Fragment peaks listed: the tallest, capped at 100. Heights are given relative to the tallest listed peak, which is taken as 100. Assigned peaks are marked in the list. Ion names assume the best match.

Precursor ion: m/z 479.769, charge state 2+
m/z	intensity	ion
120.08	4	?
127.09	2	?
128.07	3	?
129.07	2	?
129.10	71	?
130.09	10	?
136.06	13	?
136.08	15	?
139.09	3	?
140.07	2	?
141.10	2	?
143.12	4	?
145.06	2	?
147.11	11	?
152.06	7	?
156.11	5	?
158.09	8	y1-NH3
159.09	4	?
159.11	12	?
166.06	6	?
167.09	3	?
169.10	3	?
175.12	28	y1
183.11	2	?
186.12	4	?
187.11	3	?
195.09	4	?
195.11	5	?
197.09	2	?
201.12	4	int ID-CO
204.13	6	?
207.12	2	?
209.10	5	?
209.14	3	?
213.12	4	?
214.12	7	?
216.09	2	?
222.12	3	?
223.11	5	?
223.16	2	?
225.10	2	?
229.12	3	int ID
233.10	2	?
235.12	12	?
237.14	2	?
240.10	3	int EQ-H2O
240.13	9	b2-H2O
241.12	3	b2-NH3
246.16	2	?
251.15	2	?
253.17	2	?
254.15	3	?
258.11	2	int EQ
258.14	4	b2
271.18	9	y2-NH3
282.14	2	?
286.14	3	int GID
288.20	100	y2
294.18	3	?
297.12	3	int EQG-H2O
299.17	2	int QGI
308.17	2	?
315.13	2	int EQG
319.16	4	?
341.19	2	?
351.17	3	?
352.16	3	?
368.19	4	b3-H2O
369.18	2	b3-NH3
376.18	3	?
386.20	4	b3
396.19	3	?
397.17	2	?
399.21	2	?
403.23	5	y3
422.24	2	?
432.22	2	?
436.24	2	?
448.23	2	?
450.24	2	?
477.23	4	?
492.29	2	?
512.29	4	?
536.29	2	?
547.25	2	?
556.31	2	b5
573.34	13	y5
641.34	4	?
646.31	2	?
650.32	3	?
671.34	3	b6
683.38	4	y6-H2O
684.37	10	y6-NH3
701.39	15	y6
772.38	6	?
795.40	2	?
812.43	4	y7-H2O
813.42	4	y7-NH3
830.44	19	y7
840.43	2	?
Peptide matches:
1) KEQGIDLR 99%
Chemical formula: C40H71N13O14; Backbone bonds with an ion: 6 of 7; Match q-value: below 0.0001; From protein: Chaperone protein DnaK (dnaK, B4F2V5); Residues: 246-253; Measured neutral mass: 957.523 Da
Likely also present: SVMEISHR, charge 2, m/z 479.74; its peaks: b2 187.11, y3 399.21, y4 512.29, y5 641.34, y6 772.38

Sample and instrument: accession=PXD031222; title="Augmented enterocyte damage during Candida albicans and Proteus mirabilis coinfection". The study covers Candida albicans and Proteus mirabilis HI4320. Sample details: strain: HI4320; medium: KBM cell culture medium; treatment: none (unconditioned medium); time: 5 h. The peptides come from proteins digested with trypsin. These spectra were measured on Q Exactive HF.